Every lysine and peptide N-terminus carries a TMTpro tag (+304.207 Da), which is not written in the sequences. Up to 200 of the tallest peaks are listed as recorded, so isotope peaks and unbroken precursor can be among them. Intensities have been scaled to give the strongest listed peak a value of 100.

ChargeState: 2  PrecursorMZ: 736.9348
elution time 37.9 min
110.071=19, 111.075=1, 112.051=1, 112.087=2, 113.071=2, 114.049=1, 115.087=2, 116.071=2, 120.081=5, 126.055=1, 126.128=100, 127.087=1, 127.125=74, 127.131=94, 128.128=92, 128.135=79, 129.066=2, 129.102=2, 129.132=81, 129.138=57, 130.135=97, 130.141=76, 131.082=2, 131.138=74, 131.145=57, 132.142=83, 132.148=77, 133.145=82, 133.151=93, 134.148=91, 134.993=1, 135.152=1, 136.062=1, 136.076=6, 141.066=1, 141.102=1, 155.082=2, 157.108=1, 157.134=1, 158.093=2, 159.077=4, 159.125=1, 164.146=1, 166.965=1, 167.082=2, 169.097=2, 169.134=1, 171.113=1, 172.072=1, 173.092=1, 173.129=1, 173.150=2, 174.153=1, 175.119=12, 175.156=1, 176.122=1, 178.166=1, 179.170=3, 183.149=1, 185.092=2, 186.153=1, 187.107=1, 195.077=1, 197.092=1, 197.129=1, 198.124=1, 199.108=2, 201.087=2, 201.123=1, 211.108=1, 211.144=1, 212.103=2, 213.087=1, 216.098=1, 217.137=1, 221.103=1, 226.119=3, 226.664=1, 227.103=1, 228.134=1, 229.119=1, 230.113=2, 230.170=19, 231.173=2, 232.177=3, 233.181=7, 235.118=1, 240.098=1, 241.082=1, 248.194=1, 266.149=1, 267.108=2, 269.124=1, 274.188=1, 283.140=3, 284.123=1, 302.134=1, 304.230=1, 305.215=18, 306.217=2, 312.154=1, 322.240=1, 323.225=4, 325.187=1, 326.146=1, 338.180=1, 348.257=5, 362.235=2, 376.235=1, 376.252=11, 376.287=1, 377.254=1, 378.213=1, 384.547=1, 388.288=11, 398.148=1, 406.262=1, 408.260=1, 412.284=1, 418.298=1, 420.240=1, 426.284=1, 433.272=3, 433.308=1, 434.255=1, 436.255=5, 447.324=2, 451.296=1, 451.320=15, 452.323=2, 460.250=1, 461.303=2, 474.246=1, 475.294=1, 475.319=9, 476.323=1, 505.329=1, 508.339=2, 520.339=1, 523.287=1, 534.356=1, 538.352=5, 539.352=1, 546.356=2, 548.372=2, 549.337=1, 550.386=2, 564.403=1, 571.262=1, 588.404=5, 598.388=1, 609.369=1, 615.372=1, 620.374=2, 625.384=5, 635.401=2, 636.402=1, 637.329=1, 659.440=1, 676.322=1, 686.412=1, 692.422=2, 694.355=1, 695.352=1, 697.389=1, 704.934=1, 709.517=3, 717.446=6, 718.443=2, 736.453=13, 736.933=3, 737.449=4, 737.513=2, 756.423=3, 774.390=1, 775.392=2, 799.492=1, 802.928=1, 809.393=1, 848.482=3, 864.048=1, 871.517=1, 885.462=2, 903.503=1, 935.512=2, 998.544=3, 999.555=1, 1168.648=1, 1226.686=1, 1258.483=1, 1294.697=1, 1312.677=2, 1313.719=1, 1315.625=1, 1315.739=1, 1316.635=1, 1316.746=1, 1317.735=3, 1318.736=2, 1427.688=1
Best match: AVIEMSSK
Match probability: 0.99
Theoretical neutral mass: 1471.8565 Da; Precursor mass error: -1.0 ppm; Explained intensity: 83%; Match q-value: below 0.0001; Protein match: Focal adhesion kinase 1 (PTK2, Q05397); Position in protein: 934-941; Species: Homo sapiens; Precursor neutral mass: 1471.855 Da; Order not fixed by the main ion series: none
Peak labels:
m/z 126.128: reporter
m/z 127.125: reporter
m/z 127.131: reporter
m/z 128.128: reporter
m/z 128.135: reporter
m/z 129.132: reporter
m/z 129.138: reporter
m/z 130.135: reporter
m/z 130.141: reporter
m/z 131.138: reporter
m/z 131.145: reporter
m/z 132.142: reporter
m/z 132.148: reporter
m/z 133.145: reporter
m/z 133.151: reporter
m/z 134.148: reporter
m/z 135.152: reporter
m/z 305.215: intact tag
m/z 306.217: intact tag isotope
m/z 348.257: a_1
m/z 376.252: b_1
m/z 377.254: b_1 isotope
m/z 433.308: y_1-18
m/z 447.324: a_2
m/z 451.320: y_1
m/z 452.323: y_1 isotope
m/z 475.319: b_2
m/z 476.323: b_2 isotope
m/z 520.339: y_2-18
m/z 538.352: y_2
m/z 539.352: y_2 isotope
m/z 588.404: b_3
m/z 625.384: y_3
m/z 717.446: b_4
m/z 718.443: b_4 isotope
m/z 736.933: p^2
m/z 756.423: y_4
m/z 848.482: b_5
m/z 885.462: y_5
m/z 935.512: b_6
m/z 998.544: y_6
m/z 999.555: y_6 isotope

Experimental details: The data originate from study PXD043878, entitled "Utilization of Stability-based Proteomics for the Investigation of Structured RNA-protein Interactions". Biological source: Homo sapiens. Sample conditions: strain: LNCaP; material: nuclear lysate. Digestion: trypsin. Mass spectrometer: Orbitrap Exploris 480. Fragmentation method: HCD.